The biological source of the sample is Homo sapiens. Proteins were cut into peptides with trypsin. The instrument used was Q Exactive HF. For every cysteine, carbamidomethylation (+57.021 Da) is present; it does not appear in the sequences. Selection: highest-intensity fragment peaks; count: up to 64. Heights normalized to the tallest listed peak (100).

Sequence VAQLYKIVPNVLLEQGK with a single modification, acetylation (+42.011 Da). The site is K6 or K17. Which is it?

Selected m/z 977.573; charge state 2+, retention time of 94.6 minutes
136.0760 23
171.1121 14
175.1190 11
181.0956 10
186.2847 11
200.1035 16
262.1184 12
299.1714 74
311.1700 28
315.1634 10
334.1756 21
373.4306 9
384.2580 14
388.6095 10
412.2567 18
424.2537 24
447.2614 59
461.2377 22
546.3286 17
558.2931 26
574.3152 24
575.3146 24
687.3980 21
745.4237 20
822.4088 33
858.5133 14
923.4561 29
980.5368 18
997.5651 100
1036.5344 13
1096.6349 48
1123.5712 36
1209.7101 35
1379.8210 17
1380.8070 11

So it is K6: VAQLYK[+42.0106]IVPNVLLEQGK. There is a fit between y9 at 997.5651, y10 at 1096.6349 and y11 at 1209.7101 and K6, and none between y9 at 997.5651, y10 at 1096.6349 and y11 at 1209.7101 and K17.

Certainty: 99%
Ion assignments:
- 136.0760: imm Y
- 171.1121: b2
- 200.1035: AQ internal
- 299.1714: b3
- 311.1700: VPN internal
- 315.1634: y3-NH3
- 334.1756: YK[+42.0106] internal
- 384.2580: a4
- 412.2567: b4
- 424.2537: IVPN internal
- 447.2614: LYK[+42.0106] internal
- 461.2377: y4
- 546.3286: YK[+42.0106]IV internal
- 558.2931: b5-NH3
- 574.3152: y5
- 575.3146: b5
- 687.3980: y6
- 745.4237: b6
- 858.5133: b7
- 980.5368: y9-NH3
- 997.5651: y9
- 1096.6349: y10
- 1209.7101: y11
- 1379.8210: y12
- 1380.8070: b12